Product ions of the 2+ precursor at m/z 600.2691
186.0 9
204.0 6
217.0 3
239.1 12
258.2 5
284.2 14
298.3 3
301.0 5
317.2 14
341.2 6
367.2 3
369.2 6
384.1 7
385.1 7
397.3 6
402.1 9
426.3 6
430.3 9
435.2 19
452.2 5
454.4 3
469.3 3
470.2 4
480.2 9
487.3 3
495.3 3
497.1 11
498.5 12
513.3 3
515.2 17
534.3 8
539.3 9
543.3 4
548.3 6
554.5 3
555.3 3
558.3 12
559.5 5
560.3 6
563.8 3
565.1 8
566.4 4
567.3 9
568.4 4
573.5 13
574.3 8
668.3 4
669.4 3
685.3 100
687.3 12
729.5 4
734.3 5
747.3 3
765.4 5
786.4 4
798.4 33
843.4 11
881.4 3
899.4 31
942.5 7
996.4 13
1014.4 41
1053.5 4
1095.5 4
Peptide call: NADTLSYC(+57.02)QK (very high)
Modifications: carbamidomethylation on C8; Monoisotopic mass: 1198.5288 Da; Precursor error: -4.3 ppm; Explained intensity: 56%; Cleavages seen: 7 of 9; Observed mass: 1198.524 Da; Residues the ladder does not order: S6-Y7, C8-Q9
Peak annotations:
  435.2 y_3
  685.3 y_5
  798.4 y_6
  899.4 y_7
  1014.4 y_8
  543.3 y_9^2
  186.0 b_2
  301.0 b_3
  402.1 b_4
  515.2 b_5
  765.4 b_7
  1053.5 b_9
  258.2 y_2-17
  668.3 y_5-17
  881.4 y_7-18
  996.4 y_8-18
  534.3 y_9-18^2
  284.2 b_3-17
  384.1 b_4-18
  497.1 b_5-18
  747.3 b_7-18

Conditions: Organisms in this study: Mus musculus and Rattus norvegicus. Conditions of this sample: method: Orbitrap Elite, nanoLC-MS/MS, CID top-10, positive; genotype: wild type; treatment: affinity purification with anti-GluA1-4 antibody mix. Cleavage enzyme: trypsin. Fragmented using CID. Expect fragment mass errors of up to 0.5 m/z.